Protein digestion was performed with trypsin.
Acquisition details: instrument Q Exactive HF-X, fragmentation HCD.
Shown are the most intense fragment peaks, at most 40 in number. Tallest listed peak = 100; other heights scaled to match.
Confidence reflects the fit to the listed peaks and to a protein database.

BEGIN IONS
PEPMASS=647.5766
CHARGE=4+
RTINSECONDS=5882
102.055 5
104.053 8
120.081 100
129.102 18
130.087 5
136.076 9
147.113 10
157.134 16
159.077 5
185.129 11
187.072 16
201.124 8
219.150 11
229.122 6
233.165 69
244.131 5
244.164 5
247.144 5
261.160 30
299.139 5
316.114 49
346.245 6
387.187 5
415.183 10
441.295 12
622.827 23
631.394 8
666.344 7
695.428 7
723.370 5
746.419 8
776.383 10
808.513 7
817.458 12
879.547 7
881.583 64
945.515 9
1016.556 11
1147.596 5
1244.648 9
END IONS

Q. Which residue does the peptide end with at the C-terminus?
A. Lysine [K].

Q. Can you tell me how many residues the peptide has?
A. Length: 22 residues.

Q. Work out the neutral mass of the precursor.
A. 2586.277 Da. Working: subtract the proton mass 1.00728 from the m/z, then multiply by 4.

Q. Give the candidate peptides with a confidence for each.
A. FLFVDKNFMNSPMAQADWVAKK
Estimated confidence: 0.99

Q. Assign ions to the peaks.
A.
104.053: imm M
120.081: imm F
129.102: y1-H2O+
130.087: y1-NH3+
147.113: y1+
159.077: int(AD-CO)
187.072: int(AD)
219.150: int(FV-CO)
233.165: a2+
244.131: int(DK)
247.144: int(FV)
261.160: b2+
346.245: y3+
622.827: y11++
631.394: y5+
666.344: y12++
723.370: y13++
746.419: y6+
776.383: y20+++
817.458: y7+
945.515: y8+
1016.556: y9+
1147.596: y10+
1244.648: y11+